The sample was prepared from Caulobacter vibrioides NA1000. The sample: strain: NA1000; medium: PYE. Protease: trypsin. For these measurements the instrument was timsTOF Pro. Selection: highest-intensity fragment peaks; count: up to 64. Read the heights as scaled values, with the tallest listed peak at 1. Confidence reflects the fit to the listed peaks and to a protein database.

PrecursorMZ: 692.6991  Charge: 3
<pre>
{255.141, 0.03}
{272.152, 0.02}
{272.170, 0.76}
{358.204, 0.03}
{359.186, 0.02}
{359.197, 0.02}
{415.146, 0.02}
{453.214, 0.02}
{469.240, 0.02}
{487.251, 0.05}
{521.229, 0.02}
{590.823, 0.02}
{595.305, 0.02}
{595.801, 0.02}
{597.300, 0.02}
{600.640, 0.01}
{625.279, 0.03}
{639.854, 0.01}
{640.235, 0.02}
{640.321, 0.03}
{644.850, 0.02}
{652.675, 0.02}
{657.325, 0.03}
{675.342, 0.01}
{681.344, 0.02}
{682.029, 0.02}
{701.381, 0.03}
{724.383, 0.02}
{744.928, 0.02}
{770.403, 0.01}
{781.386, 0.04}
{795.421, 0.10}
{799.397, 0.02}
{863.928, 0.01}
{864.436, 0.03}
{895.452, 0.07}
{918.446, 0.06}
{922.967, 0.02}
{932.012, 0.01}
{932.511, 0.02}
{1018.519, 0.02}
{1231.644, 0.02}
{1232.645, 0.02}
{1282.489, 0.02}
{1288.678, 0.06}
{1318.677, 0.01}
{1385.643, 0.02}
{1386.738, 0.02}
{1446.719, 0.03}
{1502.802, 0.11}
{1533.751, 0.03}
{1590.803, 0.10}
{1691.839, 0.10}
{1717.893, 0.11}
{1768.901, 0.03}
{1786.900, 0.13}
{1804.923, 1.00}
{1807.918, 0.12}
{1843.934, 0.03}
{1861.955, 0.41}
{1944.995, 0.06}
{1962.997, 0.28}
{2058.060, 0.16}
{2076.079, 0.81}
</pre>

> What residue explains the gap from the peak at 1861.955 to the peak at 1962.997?
The two peaks differ by 101.042; this matches threonine (T), residue mass 101.048.

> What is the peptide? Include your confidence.
#1 LTGSQSTIVHRPLPSDDPR (confident, 99%)

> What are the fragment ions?
1804.923 b17, 2076.079 p, 272.170 y2, 1861.955 y17, 1962.997 y18, 1786.900 b17-18, 1717.893 y15, 1502.802 y13, 795.421 y14^2, 1944.995 y18-18, 1288.678 y11, 487.251 b5, 781.386 y7-18, 657.325 b7-18, 1843.934 y17-18, 255.141 y2-17, 625.279 int(PLPSDD), 701.381 y12^2, 922.967 y17-17^2, 644.850 y11^2, 359.197 b4, 799.397 y7, 415.146 int(PSDD), 469.240 b5-18, 595.305 y10^2, 590.823 b11^2, 770.403 b8-18, 675.342 b7

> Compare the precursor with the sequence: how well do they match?
The theoretical value, m/z 692.6993, yields a relative error of -0.2 ppm.

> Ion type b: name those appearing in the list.
b4, b5, b7, b11 and b17.

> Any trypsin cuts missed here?
No.